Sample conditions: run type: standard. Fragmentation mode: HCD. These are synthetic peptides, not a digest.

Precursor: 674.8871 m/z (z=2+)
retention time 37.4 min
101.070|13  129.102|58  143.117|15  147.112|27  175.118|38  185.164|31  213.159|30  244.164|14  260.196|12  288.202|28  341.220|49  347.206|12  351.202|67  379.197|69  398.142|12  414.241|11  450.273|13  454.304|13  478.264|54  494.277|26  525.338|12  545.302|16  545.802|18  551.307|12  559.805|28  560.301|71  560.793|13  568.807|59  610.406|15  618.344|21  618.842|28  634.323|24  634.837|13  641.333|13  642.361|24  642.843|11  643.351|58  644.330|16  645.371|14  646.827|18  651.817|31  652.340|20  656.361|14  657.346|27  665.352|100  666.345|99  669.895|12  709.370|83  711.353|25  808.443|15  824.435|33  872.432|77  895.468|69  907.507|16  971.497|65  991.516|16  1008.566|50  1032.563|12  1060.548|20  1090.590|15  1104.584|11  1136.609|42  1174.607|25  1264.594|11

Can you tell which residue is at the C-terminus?
Lysine [K].

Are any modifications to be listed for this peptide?
Yes - carbamidomethylation on C7.

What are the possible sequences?
LVQLAIC[Carbamidomethyl]KFEK, high

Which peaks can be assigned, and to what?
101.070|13 [immonium Q]  129.102|58 [y1-H2O]  143.117|15 [?]  147.112|27 [y1]  175.118|38 [?]  185.164|31 [a2]  213.159|30 [b2]  244.164|14 [?]  260.196|12 [?]  288.202|28 [?]  341.220|49 [b3]  347.206|12 [?]  351.202|67 [?]  379.197|69 [?]  398.142|12 [?]  414.241|11 [?]  450.273|13 [?]  454.304|13 [b4]  478.264|54 [?]  494.277|26 [?]  525.338|12 [b5]  545.302|16 [?]  545.802|18 [?]  551.307|12 [?]  559.805|28 [y9-H2O 2+]  560.301|71 [y9-NH3 2+]  560.793|13 [?]  568.807|59 [y9 2+]  610.406|15 [?]  618.344|21 [y10 2+]  618.842|28 [y10 2+ isotope]  634.323|24 [?]  634.837|13 [?]  641.333|13 [?]  642.361|24 [?]  642.843|11 [?]  643.351|58 [?]  644.330|16 [?]  645.371|14 [?]  646.827|18 [?]  651.817|31 [?]  652.340|20 [?]  656.361|14 [?]  657.346|27 [?]  665.352|100 [?]  666.345|99 [?]  669.895|12 [?]  709.370|83 [?]  711.353|25 [y5]  808.443|15 [?]  824.435|33 [y6]  872.432|77 [?]  895.468|69 [y7]  907.507|16 [?]  971.497|65 [?]  991.516|16 [y8-NH3]  1008.566|50 [y8]  1032.563|12 [?]  1060.548|20 [?]  1090.590|15 [?]  1104.584|11 [?]  1136.609|42 [y9]  1174.607|25 [?]  1264.594|11 [?]

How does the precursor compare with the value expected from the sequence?
Since the calculated m/z is 674.8865, the error works out to +0.9 ppm.